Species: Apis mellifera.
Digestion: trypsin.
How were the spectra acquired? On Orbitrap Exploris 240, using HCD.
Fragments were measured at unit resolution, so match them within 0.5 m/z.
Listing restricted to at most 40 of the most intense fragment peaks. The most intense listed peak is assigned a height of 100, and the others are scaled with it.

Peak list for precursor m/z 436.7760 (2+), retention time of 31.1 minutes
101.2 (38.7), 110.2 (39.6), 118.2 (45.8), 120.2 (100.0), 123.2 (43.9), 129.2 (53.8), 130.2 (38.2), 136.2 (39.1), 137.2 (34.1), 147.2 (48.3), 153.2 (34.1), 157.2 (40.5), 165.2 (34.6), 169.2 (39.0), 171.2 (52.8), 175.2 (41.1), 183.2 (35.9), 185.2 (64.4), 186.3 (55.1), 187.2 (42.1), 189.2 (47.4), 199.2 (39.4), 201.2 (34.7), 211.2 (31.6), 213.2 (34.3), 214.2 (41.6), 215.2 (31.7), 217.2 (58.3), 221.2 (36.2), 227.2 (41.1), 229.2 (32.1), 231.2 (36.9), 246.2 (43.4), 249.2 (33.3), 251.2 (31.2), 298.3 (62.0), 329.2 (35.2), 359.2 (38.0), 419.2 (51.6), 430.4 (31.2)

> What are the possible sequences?
* TDIIALVK 99%

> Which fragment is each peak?
217.2: b2
147.2: y1
189.2: a2
246.2: y2
359.2: y3
430.4: y4

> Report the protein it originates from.
Uncharacterized protein LOC410793 (LOC410793, A0A7M7GX17), residues 3329 to 3336.